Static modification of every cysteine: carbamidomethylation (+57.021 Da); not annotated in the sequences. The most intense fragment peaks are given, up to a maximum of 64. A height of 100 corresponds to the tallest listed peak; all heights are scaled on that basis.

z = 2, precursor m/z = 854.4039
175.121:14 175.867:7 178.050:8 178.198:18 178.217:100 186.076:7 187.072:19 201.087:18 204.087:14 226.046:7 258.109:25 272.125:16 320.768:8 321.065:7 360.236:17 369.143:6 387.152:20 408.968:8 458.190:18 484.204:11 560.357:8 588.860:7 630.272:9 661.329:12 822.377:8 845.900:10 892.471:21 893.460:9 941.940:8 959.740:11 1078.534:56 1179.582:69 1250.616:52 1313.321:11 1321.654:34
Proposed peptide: DAAEAATGECTATVGKR - 99%
PTMs: only the fixed ones
Theoretical neutral mass: 1706.7894 Da
Precursor error: +2.3 ppm
Explained intensity: 63%
Backbone bonds with an ion: 10 of 16
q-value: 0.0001
Protein: Cystatin kininogen-type domain-containing protein (KNG1, G7MK69)
Position in protein: 98-114
Protein's organism: Macaca mulatta
Neutral mass: 1706.793 Da
Residues whose order the peaks leave open: D1-A2, G8-E9, C10-A12, T13-V14, G15-K16
Peak annotations:
175.121 14 y1
175.867 7 unassigned
178.050 8 unassigned
178.198 18 unassigned
178.217 100 unassigned
186.076 7 unassigned
187.072 19 b2
201.087 18 int AE
204.087 14 unassigned
226.046 7 unassigned
258.109 25 b3
272.125 16 int AAE
320.768 8 unassigned
321.065 7 unassigned
360.236 17 y3
369.143 6 b4-H2O
387.152 20 b4
408.968 8 unassigned
458.190 18 b5
484.204 11 unassigned
560.357 8 y5
588.860 7 unassigned
630.272 9 b7
661.329 12 y13^2
822.377 8 unassigned
845.900 10 parent-NH3^2
892.471 21 y8
893.460 9 unassigned
941.940 8 unassigned
959.740 11 unassigned
1078.534 56 y10
1179.582 69 y11
1250.616 52 y12
1313.321 11 unassigned
1321.654 34 y13

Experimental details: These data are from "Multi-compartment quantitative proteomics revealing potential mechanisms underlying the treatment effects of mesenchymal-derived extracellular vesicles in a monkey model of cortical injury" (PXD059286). Sample organism: Macaca mulatta. Recorded for this sample: material: depleted plasma; health: cortical injury of primary motor cortex; time: 14 days after injury (before second infusion). Digestion: trypsin. Fragmentation by HCD; spectra measured on Orbitrap Fusion Lumos.